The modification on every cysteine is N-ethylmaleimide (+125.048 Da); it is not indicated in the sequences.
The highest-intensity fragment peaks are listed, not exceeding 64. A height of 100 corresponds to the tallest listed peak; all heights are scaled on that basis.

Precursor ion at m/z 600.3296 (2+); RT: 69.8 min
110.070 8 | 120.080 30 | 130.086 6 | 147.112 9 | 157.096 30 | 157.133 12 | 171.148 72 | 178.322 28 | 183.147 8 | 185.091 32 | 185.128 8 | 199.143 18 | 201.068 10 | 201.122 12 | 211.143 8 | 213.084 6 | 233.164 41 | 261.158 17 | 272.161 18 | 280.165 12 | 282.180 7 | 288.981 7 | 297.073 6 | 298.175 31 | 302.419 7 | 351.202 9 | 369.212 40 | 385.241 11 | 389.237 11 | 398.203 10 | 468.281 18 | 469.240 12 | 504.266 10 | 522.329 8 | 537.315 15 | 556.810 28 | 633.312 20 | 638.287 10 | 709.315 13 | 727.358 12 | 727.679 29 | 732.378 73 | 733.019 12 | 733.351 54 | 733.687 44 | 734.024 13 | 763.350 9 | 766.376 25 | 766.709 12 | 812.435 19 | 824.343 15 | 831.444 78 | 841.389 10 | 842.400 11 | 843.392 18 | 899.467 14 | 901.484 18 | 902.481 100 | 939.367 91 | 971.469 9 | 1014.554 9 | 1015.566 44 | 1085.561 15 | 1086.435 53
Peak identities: 130.086 is y1-NH3 | 147.112 is y1 | 157.096 is a2 | 185.091 is b2 | 280.165 is b3-H2O | 282.180 is internal PLA | 298.175 is b3 | 351.202 is b4-H2O | 369.212 is b4 | 389.237 is y3 | 468.281 is b5 | 504.266 is y4 | 556.810 is y10 2+ | 633.312 is y5 | 732.378 is y6 | 831.444 is y7 | 902.481 is y8 | 1015.566 is y9
Best hit: SPLAVVEDLEK (prob. 99%)
Mods: none; Molecular formula: C53H90N12O19; Theoretical neutral mass: 1198.6445 Da; Error: +0.1 ppm; Explained intensity: 39%; Bond coverage: 9 of 10; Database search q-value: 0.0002; Observed mass: 1198.645 Da; Order taken from the database: L9-E10

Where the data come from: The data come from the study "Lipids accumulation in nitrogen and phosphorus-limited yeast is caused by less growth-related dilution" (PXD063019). Species in the dataset: Yarrowia lipolytica and Rhodotorula toruloides. The sample: strain: IFO0880; material: cells; method: label-free data-dependent acquisition, Orbitrap Fusion Lumos. The enzyme used for digestion was trypsin. How were the ions fragmented? By HCD.